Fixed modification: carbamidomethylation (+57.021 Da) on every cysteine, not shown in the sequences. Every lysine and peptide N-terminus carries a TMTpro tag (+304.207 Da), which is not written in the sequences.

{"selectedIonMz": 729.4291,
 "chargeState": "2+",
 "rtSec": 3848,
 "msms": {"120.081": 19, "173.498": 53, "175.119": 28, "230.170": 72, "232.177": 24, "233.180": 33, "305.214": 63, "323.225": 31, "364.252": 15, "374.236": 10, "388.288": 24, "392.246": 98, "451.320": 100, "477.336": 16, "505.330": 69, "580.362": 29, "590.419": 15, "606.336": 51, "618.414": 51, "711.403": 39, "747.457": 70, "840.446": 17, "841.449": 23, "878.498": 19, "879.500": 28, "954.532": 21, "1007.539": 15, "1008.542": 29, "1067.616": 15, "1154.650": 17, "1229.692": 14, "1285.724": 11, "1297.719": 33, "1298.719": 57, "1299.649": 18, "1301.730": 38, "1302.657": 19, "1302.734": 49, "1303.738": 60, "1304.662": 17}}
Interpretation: SLLEMEK, confident, 99%
Chemical formula: C52[13C]14H114N10[15N]4O19S
Backbone bonds with an ion: 6 of 6
Source protein: Protein phosphatase 1 regulatory subunit 12A (Ppp1r12a, Q10728)
Organism: Rattus norvegicus
Residues the ladder does not order: none
Peak annotations: {"intact tag": 305.214, "a1": 364.252, "b1": 392.246, "y1": 451.320, "a2": 477.336, "b2": 505.330, "y2": 580.362, "a3": 590.419, "b3": 618.414, "y3": 711.403, "b4": 747.457, "y4": 840.446, "b5": 878.498, "b6": 1007.539}

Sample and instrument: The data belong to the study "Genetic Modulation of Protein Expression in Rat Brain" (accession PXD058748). organism=Rattus norvegicus. The sample: material: whole brain. The proteins underwent trypsin digestion. MS instrument: Orbitrap Fusion | fragmentation: HCD.